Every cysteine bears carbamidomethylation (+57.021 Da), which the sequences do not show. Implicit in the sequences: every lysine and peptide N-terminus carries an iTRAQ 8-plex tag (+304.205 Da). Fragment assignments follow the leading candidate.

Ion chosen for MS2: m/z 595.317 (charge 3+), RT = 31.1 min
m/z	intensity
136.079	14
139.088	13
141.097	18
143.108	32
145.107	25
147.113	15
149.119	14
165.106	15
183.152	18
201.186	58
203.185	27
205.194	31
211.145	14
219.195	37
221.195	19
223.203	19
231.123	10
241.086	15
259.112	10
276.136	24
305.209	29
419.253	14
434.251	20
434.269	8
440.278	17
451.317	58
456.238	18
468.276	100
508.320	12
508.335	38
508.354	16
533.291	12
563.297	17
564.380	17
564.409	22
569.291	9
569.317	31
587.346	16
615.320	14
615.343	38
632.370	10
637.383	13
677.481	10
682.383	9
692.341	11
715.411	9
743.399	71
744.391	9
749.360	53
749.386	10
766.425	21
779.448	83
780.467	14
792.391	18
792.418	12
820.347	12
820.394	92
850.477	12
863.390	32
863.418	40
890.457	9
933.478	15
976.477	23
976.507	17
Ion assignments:
451.32 → y1
508.34 → y2
637.38 → y3
766.43 → y4
468.28 → b1
615.34 → b2
743.40 → b3
890.46 → b4
749.39 → y4-NH3
440.28 → a1
587.35 → a2
715.41 → a3
305.21 → whole tag
Interpretation: YFQFQEEGK
Conf.: high, 99%
Not ruled out: none
Molecular formula: C69[13C]14H122N18[15N]2O23 | Monoisotopic mass: 1782.9402 Da | Backbone bonds with an ion: 8 of 8 | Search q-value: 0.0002 | Source protein: Arp2/3 complex 34 kDa subunit (ARPC2, A0ABI7YXA9) | Protein positions: 128-136 | Organism: Felis catus

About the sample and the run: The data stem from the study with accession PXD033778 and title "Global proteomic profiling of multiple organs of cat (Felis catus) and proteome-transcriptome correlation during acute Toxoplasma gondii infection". Organism: Felis catus. The sample: time: 7 days post-infection. The proteins underwent trypsin digestion. The peptides were measured on TripleTOF 5600.